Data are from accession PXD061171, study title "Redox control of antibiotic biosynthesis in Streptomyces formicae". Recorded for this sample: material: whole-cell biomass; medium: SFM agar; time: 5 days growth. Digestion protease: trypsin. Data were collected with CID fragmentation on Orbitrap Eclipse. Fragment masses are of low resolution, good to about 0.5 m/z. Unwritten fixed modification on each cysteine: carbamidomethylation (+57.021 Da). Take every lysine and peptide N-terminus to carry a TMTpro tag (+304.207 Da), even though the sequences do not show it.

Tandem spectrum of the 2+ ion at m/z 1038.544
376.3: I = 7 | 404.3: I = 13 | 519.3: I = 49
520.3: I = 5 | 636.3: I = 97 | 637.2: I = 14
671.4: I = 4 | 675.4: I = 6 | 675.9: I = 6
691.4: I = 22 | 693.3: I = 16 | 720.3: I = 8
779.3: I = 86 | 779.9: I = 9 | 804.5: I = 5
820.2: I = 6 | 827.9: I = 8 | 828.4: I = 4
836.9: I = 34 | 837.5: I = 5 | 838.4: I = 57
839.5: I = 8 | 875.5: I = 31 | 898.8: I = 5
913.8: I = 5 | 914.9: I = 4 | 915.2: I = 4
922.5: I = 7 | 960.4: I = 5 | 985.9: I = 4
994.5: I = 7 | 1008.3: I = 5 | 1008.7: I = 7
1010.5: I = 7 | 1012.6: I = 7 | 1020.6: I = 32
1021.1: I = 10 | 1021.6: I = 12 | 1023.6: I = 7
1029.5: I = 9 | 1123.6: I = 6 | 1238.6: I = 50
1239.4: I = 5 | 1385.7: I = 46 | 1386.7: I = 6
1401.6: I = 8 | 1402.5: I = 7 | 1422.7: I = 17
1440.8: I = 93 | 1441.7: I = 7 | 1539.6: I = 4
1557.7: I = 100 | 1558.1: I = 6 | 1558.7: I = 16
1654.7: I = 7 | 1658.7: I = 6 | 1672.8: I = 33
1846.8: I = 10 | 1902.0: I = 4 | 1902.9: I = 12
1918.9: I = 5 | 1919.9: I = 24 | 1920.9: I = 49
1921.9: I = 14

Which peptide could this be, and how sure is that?
VDGDKDSDGAYLGR
Estimated confidence: 99%

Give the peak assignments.
404.3 b1
519.3 b2
520.3 b2 13C
636.3 y6
637.2 y6 13C
691.4 b4
693.3 y10²⁺
779.3 y12²⁺
827.9 y13-H2O²⁺
836.9 y13²⁺
838.4 y8
839.5 y8 13C
1029.5 precursor-H2O²⁺
1123.6 b5
1238.6 b6
1385.7 y10
1386.7 y10 13C
1422.7 b8-H2O
1440.8 b8
1441.7 b8 13C
1557.7 y12
1654.7 y13-H2O
1672.8 y13
1902.0 b13

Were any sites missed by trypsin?
The enzyme failed to cut after K5, giving a count of 1.

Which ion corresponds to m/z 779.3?
m/z 779.3 is y12²⁺: the last 12 residues (GDKDSDGAYLGR), charge 2+.

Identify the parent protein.
Glycosyl hydrolase (KY5_7052c, A0A291QJS6), residues 354 to 367.